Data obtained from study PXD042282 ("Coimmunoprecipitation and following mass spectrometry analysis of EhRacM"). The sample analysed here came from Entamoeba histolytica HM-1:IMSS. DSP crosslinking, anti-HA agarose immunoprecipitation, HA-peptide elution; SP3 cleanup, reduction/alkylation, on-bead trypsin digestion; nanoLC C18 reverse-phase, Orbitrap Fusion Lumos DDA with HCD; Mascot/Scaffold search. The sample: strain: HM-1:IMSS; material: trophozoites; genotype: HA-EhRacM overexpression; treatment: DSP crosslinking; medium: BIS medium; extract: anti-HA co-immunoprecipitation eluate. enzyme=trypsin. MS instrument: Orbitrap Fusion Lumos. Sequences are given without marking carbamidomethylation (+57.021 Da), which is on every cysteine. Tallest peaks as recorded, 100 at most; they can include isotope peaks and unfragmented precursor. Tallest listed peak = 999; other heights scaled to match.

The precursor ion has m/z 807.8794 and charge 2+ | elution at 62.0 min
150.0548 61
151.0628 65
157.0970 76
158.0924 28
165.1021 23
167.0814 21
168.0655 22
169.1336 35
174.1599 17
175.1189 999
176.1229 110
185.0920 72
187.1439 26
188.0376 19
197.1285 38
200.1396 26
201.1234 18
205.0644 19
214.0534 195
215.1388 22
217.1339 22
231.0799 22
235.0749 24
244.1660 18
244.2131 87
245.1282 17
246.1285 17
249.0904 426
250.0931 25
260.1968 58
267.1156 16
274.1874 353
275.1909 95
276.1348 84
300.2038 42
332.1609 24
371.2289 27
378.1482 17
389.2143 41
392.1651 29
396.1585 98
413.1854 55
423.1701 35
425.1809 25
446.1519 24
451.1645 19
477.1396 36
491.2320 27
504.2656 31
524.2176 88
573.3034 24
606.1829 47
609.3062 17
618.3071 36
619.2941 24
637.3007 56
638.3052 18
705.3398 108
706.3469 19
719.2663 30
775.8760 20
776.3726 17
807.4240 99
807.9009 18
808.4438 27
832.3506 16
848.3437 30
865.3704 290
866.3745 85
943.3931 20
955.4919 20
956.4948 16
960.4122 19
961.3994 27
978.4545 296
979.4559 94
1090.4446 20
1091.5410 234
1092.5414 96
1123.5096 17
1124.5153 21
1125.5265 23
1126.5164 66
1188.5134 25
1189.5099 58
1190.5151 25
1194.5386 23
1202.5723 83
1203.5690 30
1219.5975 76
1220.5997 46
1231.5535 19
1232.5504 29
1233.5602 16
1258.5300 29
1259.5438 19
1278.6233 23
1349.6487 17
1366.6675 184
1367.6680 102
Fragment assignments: 185.09 b(2)-64; 231.08 b(2)-18; 249.09 b(2); 250.09 b(2) M+1; 260.20 y(2); 332.16 b(3)-64; 371.23 y(3)-18; 378.15 b(3)-18; 396.16 b(3); 423.17 int M[Oxidation]FQ; 446.15 int SNDE; 477.14 int CSND; 504.27 y(4); 524.22 b(4); 573.30 b(5)-64; 609.31 a(5); 618.31 y(5); 619.29 b(5)-18; 637.30 b(5); 638.31 b(5) M+1; 705.34 y(6); 706.35 y(6) M+1; 775.88 prec-64^2; 776.37 prec-64^2 M+1; 848.34 y(7)-17; 865.37 y(7); 866.37 y(7) M+1; 978.45 y(8); 979.46 y(8) M+1; 1091.54 y(9); 1092.54 y(9) M+1; 1202.57 y(10)-17; 1203.57 y(10)-17 M+1; 1219.60 y(10); 1220.60 y(10) M+1; 1349.65 y(11)-17; 1366.67 y(11); 1367.67 y(11) M+1
Candidate: TM[Oxidation]FQLICSNDEIK
Conf.: firm, 99%
Other candidates: none in contention
Mods: oxidation on M2 | Theoretical neutral mass: 1613.7429 Da | Intensity explained: 46% | Bond coverage: 9 of 12 | Species: Entamoeba histolytica